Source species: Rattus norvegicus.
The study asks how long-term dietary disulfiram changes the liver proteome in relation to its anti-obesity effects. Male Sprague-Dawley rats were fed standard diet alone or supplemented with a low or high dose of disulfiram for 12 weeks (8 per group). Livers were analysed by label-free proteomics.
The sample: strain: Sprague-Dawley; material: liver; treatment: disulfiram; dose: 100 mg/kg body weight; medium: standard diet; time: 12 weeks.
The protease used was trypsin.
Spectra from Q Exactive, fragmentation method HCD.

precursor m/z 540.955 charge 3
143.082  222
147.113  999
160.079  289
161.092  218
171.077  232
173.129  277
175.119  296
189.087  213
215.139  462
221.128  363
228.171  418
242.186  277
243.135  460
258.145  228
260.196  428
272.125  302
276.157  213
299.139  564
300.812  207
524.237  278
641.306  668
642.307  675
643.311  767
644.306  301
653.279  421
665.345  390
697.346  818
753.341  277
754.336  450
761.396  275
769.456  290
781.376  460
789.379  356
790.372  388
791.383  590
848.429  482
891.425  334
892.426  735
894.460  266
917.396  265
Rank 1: VKLEEQLKETM[Oxidation]EK - 99%
Molecular formula: C69H121N17O25S
Monoisotopic mass: 1619.8440 Da
Intensity explained: 30%
Bond coverage: 8 of 12
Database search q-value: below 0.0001
Protein match: GrpE protein homolog 1, mitochondrial (Grpel1, P97576)
Residues: 65-77
Order not fixed by the main ion series: L3-Q6, T10-M11
Labelled peaks:
147.113	y1
697.346	y11(2+)
781.376	y6
653.279	y5
228.171	b2
665.345	y11-CH4SO(2+)
524.237	y4
761.396	y12(2+)
894.460	y7
258.145	y2-H2O
276.157	y2